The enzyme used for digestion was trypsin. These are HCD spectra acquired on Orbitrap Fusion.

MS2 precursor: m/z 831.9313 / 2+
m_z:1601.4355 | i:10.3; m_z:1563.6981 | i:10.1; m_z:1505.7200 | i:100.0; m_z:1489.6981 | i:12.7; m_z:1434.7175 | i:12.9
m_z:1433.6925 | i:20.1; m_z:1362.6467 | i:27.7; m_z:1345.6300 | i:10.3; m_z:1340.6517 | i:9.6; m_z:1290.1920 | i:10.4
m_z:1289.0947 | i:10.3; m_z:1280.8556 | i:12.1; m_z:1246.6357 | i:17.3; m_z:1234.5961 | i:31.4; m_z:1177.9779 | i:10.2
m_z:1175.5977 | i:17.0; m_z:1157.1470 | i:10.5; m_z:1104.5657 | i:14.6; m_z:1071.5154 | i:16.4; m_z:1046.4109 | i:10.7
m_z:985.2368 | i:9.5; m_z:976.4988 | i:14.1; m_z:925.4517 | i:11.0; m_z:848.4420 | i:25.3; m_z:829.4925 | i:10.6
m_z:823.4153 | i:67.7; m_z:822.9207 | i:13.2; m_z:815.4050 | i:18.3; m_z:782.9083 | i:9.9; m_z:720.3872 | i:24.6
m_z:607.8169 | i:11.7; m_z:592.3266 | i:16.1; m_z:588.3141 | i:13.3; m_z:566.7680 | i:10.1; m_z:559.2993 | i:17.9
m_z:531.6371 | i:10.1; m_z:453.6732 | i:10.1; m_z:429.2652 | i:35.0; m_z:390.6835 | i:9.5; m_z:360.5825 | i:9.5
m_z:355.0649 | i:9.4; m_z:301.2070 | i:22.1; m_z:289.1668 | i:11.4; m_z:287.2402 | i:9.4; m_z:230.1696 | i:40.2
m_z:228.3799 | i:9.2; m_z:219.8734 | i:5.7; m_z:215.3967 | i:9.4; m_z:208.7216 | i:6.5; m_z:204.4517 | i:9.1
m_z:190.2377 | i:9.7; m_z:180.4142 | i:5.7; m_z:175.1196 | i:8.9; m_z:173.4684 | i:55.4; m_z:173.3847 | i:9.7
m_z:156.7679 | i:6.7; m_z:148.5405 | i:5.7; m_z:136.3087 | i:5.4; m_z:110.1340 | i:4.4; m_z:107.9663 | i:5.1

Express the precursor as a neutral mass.
1661.848 Da, which is the difference m/z − 1.00728 multiplied by 2.

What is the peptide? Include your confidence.
[TMT6plex]-AQYQQQQAAGAGGR
Conf.: confident

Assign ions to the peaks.
y_1	175.1196
intact tag	230.1696
y_3	289.1668
b_1	301.2070
b_2	429.2652
y_7	559.2993
b_3	592.3266
b_4	720.3872
y_9	815.4050
parent-H2O++	822.9207
parent-NH3++	823.4153
b_5	848.4420
b_6	976.4988
y_11	1071.5154
b_7	1104.5657
b_8	1175.5977
y_12	1234.5961
b_9	1246.6357
y_13-NH3	1345.6300
y_13	1362.6467

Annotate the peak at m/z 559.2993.
m/z 559.2993: y_7, the last 7 residues (AAGAGGR), charge 1+.

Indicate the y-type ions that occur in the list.
y1, y3, y7, y9, y11, y12 and y13.